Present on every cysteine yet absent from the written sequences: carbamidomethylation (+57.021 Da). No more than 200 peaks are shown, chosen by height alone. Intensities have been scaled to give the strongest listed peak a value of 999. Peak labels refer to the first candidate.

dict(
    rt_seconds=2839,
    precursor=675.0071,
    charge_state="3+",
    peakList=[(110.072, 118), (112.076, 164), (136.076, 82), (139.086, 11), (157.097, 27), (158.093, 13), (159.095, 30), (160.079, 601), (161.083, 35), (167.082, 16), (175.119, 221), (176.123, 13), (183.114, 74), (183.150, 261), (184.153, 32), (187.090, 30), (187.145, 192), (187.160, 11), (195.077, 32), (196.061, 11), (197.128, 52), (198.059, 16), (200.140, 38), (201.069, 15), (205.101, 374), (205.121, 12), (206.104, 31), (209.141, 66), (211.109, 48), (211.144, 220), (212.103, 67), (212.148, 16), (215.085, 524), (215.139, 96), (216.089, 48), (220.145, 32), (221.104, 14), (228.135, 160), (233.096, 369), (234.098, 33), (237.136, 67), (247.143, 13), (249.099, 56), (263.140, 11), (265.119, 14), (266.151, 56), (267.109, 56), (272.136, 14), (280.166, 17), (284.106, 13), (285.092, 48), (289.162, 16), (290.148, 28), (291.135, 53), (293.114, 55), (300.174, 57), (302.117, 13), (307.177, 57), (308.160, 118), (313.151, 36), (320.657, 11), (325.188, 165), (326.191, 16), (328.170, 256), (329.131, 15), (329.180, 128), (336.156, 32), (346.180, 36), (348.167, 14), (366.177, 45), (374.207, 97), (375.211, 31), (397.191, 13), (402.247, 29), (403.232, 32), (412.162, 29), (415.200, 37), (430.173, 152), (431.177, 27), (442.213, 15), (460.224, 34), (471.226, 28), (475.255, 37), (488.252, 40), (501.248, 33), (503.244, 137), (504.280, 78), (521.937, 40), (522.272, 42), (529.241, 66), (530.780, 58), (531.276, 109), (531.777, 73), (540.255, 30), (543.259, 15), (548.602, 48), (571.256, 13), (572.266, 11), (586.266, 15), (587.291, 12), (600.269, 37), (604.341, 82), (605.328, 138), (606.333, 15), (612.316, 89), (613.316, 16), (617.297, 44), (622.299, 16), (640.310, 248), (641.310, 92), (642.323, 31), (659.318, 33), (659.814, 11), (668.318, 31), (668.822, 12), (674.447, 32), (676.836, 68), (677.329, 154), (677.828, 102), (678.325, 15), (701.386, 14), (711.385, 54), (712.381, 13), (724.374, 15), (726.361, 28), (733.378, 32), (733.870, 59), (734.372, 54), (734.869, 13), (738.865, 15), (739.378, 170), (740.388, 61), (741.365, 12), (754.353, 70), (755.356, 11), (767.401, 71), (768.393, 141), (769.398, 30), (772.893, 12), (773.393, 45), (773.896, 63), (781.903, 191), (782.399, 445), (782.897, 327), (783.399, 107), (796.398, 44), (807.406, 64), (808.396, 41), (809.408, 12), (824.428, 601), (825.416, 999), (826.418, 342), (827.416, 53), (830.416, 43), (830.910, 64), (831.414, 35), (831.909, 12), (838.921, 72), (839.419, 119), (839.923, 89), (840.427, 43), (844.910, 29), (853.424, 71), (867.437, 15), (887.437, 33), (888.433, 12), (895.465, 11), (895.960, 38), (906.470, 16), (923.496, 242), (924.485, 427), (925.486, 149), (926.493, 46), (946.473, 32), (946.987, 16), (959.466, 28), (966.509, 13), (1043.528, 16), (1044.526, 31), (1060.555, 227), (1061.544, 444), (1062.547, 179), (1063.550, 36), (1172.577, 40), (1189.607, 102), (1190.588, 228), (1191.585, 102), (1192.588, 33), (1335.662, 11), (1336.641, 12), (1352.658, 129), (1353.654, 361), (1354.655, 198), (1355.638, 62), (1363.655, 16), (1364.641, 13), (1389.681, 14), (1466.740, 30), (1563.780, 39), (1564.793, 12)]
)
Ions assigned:
175.119 → y1
290.148 → y2
403.232 → y3
504.280 → y4
605.328 → y5
768.393 → y6
825.416 → y7
924.485 → y8
1061.544 → y9
531.276 → y9++
1190.588 → y10
1353.654 → y11
677.329 → y11++
1466.740 → y12
733.870 → y12++
1563.780 → y13
782.399 → y13++
839.419 → y14++
895.960 → y15++
233.096 → b2
346.180 → b3
460.224 → b4
867.437 → b15++
158.093 → y1-NH3
272.136 → y2-H2O
807.406 → y7-H2O
808.396 → y7-NH3
906.470 → y8-H2O
1043.528 → y9-H2O
1044.526 → y9-NH3
1172.577 → y10-H2O
587.291 → y10-NH3++
668.318 → y11-H2O++
773.393 → y13-H2O++
830.416 → y14-H2O++
830.910 → y14-NH3++
887.437 → y15-NH3++
215.085 → b2-H2O
328.170 → b3-H2O
442.213 → b4-H2O
540.255 → b5-NH3
205.101 → a2
157.097 → int VG
183.150 → int PI-CO
187.145 → int TI-CO
197.128 → int TI-H2O
200.140 → int IN-CO
209.141 → int HV-CO
211.144 → int PI
212.103 → int NP
215.139 → int TI
228.135 → int IN
237.136 → int HV
249.099 → int EH-H2O
265.119 → int YT
267.109 → int EH
293.114 → int YE
325.188 → int INP
348.167 → int EHV-H2O
366.177 → int EHV
374.207 → int PIY
412.162 → int YEH-H2O
430.173 → int YEH
488.252 → int NPIY
529.241 → int YEHV
543.259 → int IYEH
640.310 → int PIYEH
739.378 → int PIYEHV
110.072 → imm. H
136.076 → imm. Y
176.123 → y1 isotope
184.153 → int PI-CO isotope
206.104 → a2 isotope
212.148 → int PI isotope
216.089 → b2-H2O isotope
234.098 → b2 isotope
326.191 → int INP isotope
375.211 → int PIY isotope
431.177 → int YEH isotope
531.777 → y9++ isotope
606.333 → y5 isotope
641.310 → int PIYEH isotope
668.822 → y11-H2O++ isotope
677.828 → y11++ isotope
678.325 → y11++ 2nd isotope
734.372 → y12++ isotope
734.869 → y12++ 2nd isotope
740.388 → int PIYEHV isotope
769.398 → y6 isotope
773.896 → y13-H2O++ isotope
782.897 → y13++ isotope
783.399 → y13++ 2nd isotope
826.418 → y7 isotope
827.416 → y7 2nd isotope
831.414 → y14-NH3++ isotope
831.909 → y14-NH3++ 2nd isotope
839.923 → y14++ isotope
840.427 → y14++ 2nd isotope
925.486 → y8 isotope
926.493 → y8 2nd isotope
1062.547 → y9 isotope
1063.550 → y9 2nd isotope
1191.585 → y10 isotope
1192.588 → y10 2nd isotope
1354.655 → y11 isotope
1564.793 → y13 isotope
Call: MTINPIYEHVGYTTLN(deam)R
Estimated confidence: 99%
Modified residues: deamidation on N16
Calculated mass: 2021.9881 Da
Mass error: +5.6 ppm
Share of listed intensity explained: 69%
Cleavages seen: 15 of 16
From protein: N-chimaerin (CHN1, P15882)
Location: 137-153
Observed mass: 2021.999 Da

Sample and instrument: The sample originates from Homo sapiens. The peptides result from digestion with trypsin. Fragmented using HCD.